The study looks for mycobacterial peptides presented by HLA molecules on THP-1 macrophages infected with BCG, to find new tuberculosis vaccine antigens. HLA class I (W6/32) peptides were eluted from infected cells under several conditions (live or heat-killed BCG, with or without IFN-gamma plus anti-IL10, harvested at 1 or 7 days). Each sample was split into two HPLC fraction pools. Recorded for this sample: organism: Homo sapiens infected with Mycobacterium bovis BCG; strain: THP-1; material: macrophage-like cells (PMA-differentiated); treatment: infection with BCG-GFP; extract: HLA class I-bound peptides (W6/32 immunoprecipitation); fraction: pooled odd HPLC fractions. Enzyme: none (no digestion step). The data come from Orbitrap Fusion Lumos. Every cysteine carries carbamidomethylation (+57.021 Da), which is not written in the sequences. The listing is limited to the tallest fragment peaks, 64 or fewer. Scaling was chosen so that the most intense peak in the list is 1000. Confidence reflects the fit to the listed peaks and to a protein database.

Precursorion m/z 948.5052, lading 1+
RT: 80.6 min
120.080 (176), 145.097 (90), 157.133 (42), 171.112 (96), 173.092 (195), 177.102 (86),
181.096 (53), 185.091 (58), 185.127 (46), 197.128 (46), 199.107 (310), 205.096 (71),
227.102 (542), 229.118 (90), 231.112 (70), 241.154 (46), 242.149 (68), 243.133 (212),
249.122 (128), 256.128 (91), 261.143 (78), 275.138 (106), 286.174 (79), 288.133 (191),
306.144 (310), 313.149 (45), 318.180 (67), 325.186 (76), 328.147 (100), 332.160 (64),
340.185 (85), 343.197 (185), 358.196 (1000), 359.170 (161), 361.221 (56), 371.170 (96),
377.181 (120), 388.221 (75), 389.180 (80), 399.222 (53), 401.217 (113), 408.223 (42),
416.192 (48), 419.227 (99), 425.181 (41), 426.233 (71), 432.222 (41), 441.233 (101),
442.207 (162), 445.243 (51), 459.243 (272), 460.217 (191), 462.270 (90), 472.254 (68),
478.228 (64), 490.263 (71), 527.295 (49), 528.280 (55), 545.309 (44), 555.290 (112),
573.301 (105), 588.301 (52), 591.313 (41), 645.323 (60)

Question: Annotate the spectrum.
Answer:
261.143,y2
358.196,y3
459.243,y4
173.092,b2
286.174,b3
343.197,b4
490.263,b5
591.313,b6
243.133,y2-H2O
340.185,y3-H2O
441.233,y4-H2O
588.301,y5-H2O
645.323,y6-H2O
325.186,b4-H2O
472.254,b5-H2O
573.301,b6-H2O
145.097,a2
462.270,a5
242.149,internal AIG
288.133,internal GFT-H2O
306.144,internal GFT
318.180,internal IGF
328.147,internal TPE
419.227,internal IGFT
120.080,imm(F)

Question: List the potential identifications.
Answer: TAIGFTPEL
Certainty: confident, 99%

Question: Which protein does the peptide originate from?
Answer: Popeye domain-containing protein 1 (POPDC1, Q8NE79, Homo sapiens), residues 13 to 21.

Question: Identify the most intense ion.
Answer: That's y3 at m/z 358.196, in other words the last 3 residues (PEL), charge 1+.

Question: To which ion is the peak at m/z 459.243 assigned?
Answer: What appears at m/z 459.243 is y4, namely the last 4 residues (TPEL), charge 1+.

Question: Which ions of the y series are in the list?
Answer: y2, y3 and y4.